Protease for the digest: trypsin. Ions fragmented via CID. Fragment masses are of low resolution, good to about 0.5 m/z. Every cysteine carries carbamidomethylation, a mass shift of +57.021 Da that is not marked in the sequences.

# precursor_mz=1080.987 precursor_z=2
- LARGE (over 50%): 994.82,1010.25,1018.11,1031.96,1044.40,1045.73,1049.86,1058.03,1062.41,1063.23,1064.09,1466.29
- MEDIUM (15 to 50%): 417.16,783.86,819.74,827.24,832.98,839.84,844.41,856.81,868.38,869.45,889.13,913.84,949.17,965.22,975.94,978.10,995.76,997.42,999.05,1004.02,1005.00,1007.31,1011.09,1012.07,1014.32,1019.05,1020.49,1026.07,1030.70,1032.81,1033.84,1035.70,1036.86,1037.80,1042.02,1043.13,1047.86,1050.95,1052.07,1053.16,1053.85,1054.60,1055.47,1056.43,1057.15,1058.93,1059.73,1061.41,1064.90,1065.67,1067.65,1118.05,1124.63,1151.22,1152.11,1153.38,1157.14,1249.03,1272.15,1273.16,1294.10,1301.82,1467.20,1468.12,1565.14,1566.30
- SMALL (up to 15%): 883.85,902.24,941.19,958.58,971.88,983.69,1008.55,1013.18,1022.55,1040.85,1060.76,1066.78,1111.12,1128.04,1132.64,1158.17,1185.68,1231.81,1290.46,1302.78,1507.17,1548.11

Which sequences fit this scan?
GDYFLVGHDFPSYMDAQAK (95%)

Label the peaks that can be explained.
417.16 (y4); 839.84 (y15 2+); 889.13 (b8); 994.82 (y17 2+); 1004.02 (b9); 1005.00 (b9 M+1); 1010.25 (y9); 1011.09 (y9 M+1); 1151.22 (b10); 1152.11 (b10 M+1); 1157.14 (y10); 1158.17 (y10 M+1); 1272.15 (y11); 1273.16 (y11 M+1); 1466.29 (y13); 1467.20 (y13 M+1)

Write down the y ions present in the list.
y4, y9, y10, y11, y13, y15 and y17.

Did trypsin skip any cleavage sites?
None.

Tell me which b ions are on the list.
b8, b9 and b10.

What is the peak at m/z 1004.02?
Ion b9 is the peak at m/z 1004.02: the first 9 residues (GDYFLVGHD), charge 1+.